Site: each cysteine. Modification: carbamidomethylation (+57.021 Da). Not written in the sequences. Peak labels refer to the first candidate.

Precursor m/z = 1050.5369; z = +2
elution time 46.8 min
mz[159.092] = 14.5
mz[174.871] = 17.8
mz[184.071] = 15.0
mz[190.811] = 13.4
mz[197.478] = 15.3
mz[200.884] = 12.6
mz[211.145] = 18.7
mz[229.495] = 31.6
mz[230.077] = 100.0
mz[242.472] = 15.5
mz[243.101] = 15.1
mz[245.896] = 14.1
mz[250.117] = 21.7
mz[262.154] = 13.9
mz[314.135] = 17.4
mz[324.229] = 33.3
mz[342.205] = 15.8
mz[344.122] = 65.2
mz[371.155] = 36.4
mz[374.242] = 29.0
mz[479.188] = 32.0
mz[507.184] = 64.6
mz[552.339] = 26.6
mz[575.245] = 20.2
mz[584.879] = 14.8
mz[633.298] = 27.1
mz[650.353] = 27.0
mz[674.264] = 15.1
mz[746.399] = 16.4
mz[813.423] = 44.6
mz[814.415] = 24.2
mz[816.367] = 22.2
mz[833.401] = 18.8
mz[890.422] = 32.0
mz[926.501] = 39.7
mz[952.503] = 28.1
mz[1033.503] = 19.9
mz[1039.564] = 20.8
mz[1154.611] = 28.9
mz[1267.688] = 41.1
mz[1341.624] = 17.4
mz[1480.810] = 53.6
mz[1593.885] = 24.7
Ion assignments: 374.242 (y3); 650.353 (y5); 813.423 (y6); 926.501 (y7); 1154.611 (y9); 1267.688 (y10); 1480.810 (y12); 1593.885 (y13); 230.077 (b2); 344.122 (b3); 507.184 (b4); 479.188 (a4); 342.205 (int. LDI)
Assignment: NDNYINVLDIIYFENLK
How sure: very high
Could also be: none
Modifications: none | Monoisotopic mass: 2099.0575 Da | Bonds covered: 10 of 16 | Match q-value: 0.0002 | Measured neutral mass: 2099.059 Da

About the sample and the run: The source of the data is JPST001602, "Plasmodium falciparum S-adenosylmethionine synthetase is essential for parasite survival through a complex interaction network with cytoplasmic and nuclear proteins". The digest was prepared with trypsin. Peptides were fragmented with HCD.